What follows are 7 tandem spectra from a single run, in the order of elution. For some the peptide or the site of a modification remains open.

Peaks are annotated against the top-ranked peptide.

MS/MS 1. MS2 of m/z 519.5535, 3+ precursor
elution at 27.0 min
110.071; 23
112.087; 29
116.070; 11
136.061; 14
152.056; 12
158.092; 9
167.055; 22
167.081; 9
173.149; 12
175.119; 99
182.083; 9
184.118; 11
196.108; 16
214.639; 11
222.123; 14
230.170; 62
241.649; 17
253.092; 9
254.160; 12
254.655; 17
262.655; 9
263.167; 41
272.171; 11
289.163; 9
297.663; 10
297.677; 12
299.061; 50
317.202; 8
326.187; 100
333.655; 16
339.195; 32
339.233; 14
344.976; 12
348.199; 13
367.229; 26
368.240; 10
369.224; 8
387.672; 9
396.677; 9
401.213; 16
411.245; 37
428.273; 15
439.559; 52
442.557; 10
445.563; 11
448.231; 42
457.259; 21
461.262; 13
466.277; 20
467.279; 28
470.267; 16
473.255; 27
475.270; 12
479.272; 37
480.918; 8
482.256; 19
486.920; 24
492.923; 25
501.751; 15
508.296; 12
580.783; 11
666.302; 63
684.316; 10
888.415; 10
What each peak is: y1+ (175.119); y3+ (428.273); y3++ (214.639); y4++ (263.167); b1+ (367.229); b1++ (184.118); b2+ (482.256); y1-NH3+ (158.092); y3-NH3+ (411.245); y4-NH3+ (508.296); y4-NH3++ (254.655); y5-H3PO4++ (297.677); y6-H3PO4++ (348.199); b4-H3PO4+ (666.302); b4-H3PO4++ (333.655); a1+ (339.233); imm H (110.071); imm R-NH3 (112.087); whole tag (230.170)
Best candidate: (tmt)-HDS(ph)DTS(ph)PPRR (0.90)
Intensity explained: 39%; Protein: BUD13 homolog (BUD13, Q9BRD0); Order not shown by the fragments: S3-S6, P8-R9

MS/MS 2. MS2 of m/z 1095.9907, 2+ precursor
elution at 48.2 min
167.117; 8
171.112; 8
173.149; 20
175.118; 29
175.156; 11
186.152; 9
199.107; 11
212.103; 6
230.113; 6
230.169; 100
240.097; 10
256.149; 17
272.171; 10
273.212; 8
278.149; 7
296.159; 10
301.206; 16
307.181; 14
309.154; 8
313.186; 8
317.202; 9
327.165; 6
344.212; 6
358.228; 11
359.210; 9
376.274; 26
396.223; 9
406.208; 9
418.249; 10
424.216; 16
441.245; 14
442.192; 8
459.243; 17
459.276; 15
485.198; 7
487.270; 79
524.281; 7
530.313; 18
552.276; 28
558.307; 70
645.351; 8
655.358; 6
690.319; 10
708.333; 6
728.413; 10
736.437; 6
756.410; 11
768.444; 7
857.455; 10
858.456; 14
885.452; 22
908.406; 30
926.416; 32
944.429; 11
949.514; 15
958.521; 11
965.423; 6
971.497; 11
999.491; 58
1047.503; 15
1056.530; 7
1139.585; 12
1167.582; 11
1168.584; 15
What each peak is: b1+ (301.206); b2+ (358.228); b3+ (487.270); b4+ (558.307); b5+ (655.358); b6+ (756.410); b7+ (885.452); b8+ (999.491); b10+ (1167.582); y9-H3PO4+ (926.416); a1+ (273.212); a3+ (459.276); a4+ (530.313); a6+ (728.413); a7+ (857.455); a8+ (971.497); a10+ (1139.585); internal-PPT-H2O (278.149); internal-PPT (296.159); internal-PTQ-H2O (309.154); internal-PTQ (327.165); internal-PPTQ (424.216); internal-PTEN (442.192); internal-PPTQQ (552.276); whole tag (230.169); b10+ M+1 (1168.584)
Best candidate: (tmt)-AGEAPTENPAPPTQQS(ph)SAE (0.45) / (tmt)-AGEAPTENPAPPTQQSS(ph)AE (0.35) / (tmt)-AGEAPTENPAPPT(ph)QQSSAE (0.15)
The fragments leave the site open.
Protein: Y-box-binding protein 3 (YBX3, P16989)

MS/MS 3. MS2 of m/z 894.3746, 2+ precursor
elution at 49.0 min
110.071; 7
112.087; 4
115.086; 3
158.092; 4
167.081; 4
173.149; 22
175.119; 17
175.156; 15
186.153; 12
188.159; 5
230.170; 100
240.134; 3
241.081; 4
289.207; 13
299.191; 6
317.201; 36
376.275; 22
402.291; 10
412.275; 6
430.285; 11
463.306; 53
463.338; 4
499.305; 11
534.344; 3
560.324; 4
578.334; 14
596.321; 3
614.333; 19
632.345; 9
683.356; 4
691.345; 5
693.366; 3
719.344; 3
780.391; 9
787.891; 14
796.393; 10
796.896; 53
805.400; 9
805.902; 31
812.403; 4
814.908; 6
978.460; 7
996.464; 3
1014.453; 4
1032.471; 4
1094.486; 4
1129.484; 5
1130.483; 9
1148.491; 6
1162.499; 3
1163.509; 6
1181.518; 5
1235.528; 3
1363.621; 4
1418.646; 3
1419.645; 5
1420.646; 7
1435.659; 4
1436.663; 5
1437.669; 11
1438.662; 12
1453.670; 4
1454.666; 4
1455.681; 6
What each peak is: y1+ (376.275); y2+ (463.306); y3+ (578.334); y4+ (693.366); y5+ (780.391); b1+ (317.201); b2+ (430.285); y3-H2O+ (560.324); y7-H3PO4+ (978.460); b2-H2O+ (412.275); b3-H3PO4+ (499.305); b4-H3PO4+ (614.333); a1+ (289.207); a2+ (402.291); whole tag (230.170)
Best candidate: (tmt)-SLS(ph)DS(ph)ESDDSK(tmt) (0.95)
Intensity explained: 46%; Protein: Chromobox protein homolog 3 (CBX3, Q13185); Order not shown by the fragments: S3-E6

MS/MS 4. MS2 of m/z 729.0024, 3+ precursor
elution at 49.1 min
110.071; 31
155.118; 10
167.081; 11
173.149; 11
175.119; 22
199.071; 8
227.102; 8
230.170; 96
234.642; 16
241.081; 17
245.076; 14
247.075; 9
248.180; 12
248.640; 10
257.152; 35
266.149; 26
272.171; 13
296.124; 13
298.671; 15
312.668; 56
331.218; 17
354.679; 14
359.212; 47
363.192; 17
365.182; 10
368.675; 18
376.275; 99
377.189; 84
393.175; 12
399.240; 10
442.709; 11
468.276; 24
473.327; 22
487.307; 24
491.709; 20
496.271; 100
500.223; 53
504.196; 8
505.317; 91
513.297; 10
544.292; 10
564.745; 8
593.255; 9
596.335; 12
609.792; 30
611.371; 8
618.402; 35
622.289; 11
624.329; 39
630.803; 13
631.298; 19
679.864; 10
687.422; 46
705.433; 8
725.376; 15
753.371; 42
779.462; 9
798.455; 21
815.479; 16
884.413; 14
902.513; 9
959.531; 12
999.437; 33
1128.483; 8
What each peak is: y1+ (376.275); y2+ (505.317); y3+ (618.402); b1+ (359.212); b2+ (496.271); b2++ (248.640); b3+ (624.329); b3++ (312.668); b4+ (753.371); b4++ (377.189); b5+ (884.413); b5++ (442.709); b6+ (999.437); b6++ (500.223); b7+ (1128.483); b7++ (564.745); b8++ (593.255); y2-H2O+ (487.307); y4-H3PO4+ (687.422); y5-H3PO4+ (815.479); y6-H3PO4+ (902.513); y7-H3PO4+ (959.531); b4-NH3++ (368.675); b6-NH3++ (491.709); a1+ (331.218); a2+ (468.276); a3+ (596.335); a4+ (725.376); internal-DE (245.076); internal-MD (247.075); imm H (110.071); whole tag (230.170)
Best candidate: (tmt)-EHQEMDEGSQS(ph)LEK(tmt) (0.65) / (tmt)-EHQEMDEGS(ph)QSLEK(tmt) (0.30)
The fragments leave the site open.
Protein: Protein ELYS (AHCTF1, Q8WYP5)

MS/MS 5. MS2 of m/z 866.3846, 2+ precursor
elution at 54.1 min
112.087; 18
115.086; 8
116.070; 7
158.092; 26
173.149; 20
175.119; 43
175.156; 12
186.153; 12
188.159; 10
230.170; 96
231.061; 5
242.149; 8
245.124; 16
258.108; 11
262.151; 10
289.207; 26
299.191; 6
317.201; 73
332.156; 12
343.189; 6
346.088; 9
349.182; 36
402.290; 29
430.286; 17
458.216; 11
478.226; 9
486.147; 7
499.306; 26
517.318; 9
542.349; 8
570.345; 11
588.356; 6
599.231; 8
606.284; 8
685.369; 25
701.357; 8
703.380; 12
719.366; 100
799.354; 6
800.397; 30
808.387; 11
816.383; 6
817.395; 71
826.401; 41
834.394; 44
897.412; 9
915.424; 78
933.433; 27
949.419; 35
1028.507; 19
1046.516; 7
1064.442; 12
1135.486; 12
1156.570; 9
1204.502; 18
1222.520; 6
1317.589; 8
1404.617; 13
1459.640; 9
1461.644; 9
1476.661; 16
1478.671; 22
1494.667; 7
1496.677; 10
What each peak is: y1+ (175.119); y2+ (262.151); y3+ (349.182); y4+ (478.226); y5+ (606.284); y6+ (719.366); y7+ (834.394); y8+ (949.419); y9+ (1064.442); y10+ (1135.486); b1+ (317.201); b2+ (430.286); y1-NH3+ (158.092); y2-NH3+ (245.124); y3-NH3+ (332.156); y6-H2O+ (701.357); y7-H2O+ (816.383); y11-H3PO4+ (1204.502); y12-H3PO4+ (1317.589); b3-H3PO4+ (499.306); b4-H3PO4+ (570.345); b5-H3PO4+ (685.369); b6-H3PO4+ (800.397); b7-H3PO4+ (915.424); b8-H3PO4+ (1028.507); b9-H3PO4+ (1156.570); a1+ (289.207); a2+ (402.290); precursor-H3PO4++ (817.395); internal-DD (231.061); internal-LQ (242.149); internal-QE (258.108); internal-DDD (346.088); imm R-NH3 (112.087); whole tag (230.170)
Best candidate: (tmt)-SIS(ph)ADDDLQESSR (0.99)
Intensity explained: 75%; Protein: Negative elongation factor E (NELFE, P18615); Order not shown by the fragments: none

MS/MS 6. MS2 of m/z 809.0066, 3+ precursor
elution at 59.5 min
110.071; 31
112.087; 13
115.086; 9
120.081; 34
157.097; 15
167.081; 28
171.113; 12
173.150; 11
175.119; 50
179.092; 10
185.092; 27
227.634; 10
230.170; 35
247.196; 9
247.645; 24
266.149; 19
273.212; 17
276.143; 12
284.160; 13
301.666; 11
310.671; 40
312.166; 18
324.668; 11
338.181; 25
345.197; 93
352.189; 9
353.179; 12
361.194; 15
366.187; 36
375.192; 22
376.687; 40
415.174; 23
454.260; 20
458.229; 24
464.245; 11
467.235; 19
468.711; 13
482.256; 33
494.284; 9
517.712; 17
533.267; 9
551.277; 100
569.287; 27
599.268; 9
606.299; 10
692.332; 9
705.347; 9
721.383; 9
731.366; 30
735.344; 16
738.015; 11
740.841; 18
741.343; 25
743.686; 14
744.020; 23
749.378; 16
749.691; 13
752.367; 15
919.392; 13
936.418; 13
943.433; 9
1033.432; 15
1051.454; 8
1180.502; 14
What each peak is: y1+ (175.119); y2+ (338.181); y3+ (494.284); y3++ (247.645); y4++ (312.166); y5+ (752.367); y5++ (376.687); b1+ (345.197); b2+ (482.256); b3+ (569.287); y4-NH3+ (606.299); y5-NH3+ (735.344); y7-H3PO4+ (936.418); y7-H3PO4++ (468.711); y9-H3PO4++ (599.268); y12-H3PO4++ (740.841); b2-H2O+ (464.245); b3-H2O+ (551.277); b3-H2O++ (276.143); b4-H2O++ (324.668); b5-H3PO4+ (749.378); b5-H3PO4++ (375.192); b5-H2O++ (415.174); b7-H3PO4++ (467.235); a2+ (454.260); internal-SP-CO (157.097); internal-SP-H2O (167.081); internal-SP (185.092); internal-PSV-H2O (266.149); internal-PSV (284.160); imm H (110.071); imm R-NH3 (112.087); imm F (120.081); whole tag (230.170); y12-H3PO4++ M+1 (741.343)
Best candidate: (tmt)-DHSPT(ph)PSVFNS(ph)DEERYR (0.65) / (tmt)-DHS(ph)PTPSVFNS(ph)DEERYR (0.25)
The fragments leave the site open.
Protein: Pre-mRNA 3'-end-processing factor FIP1 (FIP1L1, Q6UN15)

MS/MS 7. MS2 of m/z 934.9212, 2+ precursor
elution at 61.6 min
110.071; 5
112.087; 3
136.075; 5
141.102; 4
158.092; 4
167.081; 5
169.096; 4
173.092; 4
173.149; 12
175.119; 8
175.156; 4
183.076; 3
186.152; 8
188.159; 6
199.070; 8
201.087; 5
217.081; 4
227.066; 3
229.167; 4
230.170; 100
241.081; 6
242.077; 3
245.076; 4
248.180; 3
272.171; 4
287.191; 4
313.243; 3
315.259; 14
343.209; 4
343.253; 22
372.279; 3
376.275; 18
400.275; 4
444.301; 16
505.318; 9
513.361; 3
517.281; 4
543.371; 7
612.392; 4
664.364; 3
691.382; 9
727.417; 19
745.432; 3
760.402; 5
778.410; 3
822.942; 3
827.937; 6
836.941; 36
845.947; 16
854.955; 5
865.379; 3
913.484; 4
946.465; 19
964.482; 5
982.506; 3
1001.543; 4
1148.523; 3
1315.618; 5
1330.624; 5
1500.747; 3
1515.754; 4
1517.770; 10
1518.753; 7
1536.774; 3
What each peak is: y1+ (376.275); y2+ (505.318); y4+ (691.382); b1+ (343.253); b2+ (444.301); b3+ (543.371); y5-H3PO4+ (760.402); y7-H3PO4+ (946.465); b4-H3PO4+ (612.392); b5-H3PO4+ (727.417); b7-H3PO4+ (913.484); a1+ (315.259); whole tag (230.170)
Best candidate: (tmt)-LTVS(ph)DGES(ph)GEEK(tmt) (0.99)
Intensity explained: 47%; Protein: Transcriptional regulator ATRX (ATRX, P46100); Order not shown by the fragments: S4-S8, G9-E10

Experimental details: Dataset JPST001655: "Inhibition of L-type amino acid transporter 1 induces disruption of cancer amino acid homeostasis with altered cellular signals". This one is from Homo sapiens. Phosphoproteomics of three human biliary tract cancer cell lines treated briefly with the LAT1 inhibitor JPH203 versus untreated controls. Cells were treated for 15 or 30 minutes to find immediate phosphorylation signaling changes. Tryptic phosphopeptides enriched by Fe(III)-IMAC, TMT 10-plex labeled, mixed, high pH C18 fractionated; nano LC-MS/MS on Q Exactive, MS2-based TMT quantitation. The sample: material: biliary tract cancer cells; strain: KKU-100; time: 15 min; extract: Fe(III)-IMAC phosphopeptide enrichment. The enzyme used for digestion was trypsin. Mass spectrometer used: Q Exactive.